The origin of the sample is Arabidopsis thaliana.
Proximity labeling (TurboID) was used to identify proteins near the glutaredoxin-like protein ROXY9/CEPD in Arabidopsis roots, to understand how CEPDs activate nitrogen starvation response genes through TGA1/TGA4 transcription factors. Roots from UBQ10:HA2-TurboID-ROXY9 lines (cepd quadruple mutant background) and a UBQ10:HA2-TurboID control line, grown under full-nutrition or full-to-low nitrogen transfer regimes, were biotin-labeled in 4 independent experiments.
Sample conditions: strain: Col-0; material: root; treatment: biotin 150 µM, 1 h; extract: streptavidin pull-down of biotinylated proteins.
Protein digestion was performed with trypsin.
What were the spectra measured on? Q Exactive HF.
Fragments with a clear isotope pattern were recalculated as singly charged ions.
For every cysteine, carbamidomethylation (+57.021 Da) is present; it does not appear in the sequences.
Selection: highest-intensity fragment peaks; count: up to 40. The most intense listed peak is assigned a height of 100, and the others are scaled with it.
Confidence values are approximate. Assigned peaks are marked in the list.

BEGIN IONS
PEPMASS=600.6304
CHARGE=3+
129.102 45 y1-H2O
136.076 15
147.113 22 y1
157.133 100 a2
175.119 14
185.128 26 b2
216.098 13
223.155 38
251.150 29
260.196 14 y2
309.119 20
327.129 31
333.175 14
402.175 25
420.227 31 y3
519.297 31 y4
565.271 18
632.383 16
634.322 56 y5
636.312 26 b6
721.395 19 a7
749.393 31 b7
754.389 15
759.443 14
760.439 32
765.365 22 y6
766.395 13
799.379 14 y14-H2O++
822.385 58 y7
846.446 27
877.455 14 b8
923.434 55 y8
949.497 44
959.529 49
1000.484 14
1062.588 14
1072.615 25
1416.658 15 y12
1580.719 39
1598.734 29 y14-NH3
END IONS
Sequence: AIQAHDLQTGMDVCIK (0.99)
Mods: only the fixed ones; Molecular formula: C75H126N22O25S2; Theoretical neutral mass: 1798.8706 Da; Precursor mass error: -0.7 ppm; Bonds covered: 12 of 15; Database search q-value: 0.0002; Residues whose order the peaks leave open: A1-I2, Q3-A4, H5-D6